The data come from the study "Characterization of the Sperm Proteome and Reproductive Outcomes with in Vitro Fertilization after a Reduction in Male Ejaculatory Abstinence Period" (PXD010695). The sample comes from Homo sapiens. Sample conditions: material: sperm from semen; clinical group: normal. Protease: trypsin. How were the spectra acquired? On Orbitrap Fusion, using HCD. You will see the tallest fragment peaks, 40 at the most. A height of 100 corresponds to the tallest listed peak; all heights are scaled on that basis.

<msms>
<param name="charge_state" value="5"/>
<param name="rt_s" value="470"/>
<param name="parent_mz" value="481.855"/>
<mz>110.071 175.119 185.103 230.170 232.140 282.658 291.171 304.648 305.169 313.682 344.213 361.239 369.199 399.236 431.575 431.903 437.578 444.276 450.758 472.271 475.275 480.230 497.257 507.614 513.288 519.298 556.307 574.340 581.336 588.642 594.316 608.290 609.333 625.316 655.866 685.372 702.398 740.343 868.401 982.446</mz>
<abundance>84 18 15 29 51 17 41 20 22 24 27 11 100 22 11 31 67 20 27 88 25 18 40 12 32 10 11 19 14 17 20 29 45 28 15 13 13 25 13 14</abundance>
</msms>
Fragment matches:
y_1 +R	175.119
y_2 +G	232.140
y_3 +H	369.199
y_3^2+	185.103
y_4 +Q	497.257
y_5 +Q	625.316
y_6 +D	740.343
y_7 +Q	868.401
y_8 +N	982.446
b_1 +(+229.16)-N	344.213
b_2 +Q	472.271
b_3 +H	609.333
b_3^2+	305.169
b_6^3+ +QTK(+229.16)	399.236
b_7^2+ +N(+0.98)	655.866
b_7^3+	437.578
b_8^3+ +L	475.275
b_9^3+ +N	513.288
b_11^3+ +QD	594.316
y_4-NH3	480.230
y_5-NH3	608.290
y_5-NH3^2+	304.648
a_2	444.276
a_3	581.336
internal TK(+229.16)N(+0.98)	574.340
internal QTK(+229.16)N(+0.98)	702.398
immonium H	110.071
whole tag	230.170
Assignment: (+229.16)-NQHQTK(+229.16)N(+0.98)LNQDQQHGR (more likely than not) or (+229.16)-NQHQ(+0.98)TK(+229.16)NLNQDQQHGR (less likely)
The peaks do not settle the modification site.
Protein's organism: Homo sapiens
Observed mass: 2404.239 Da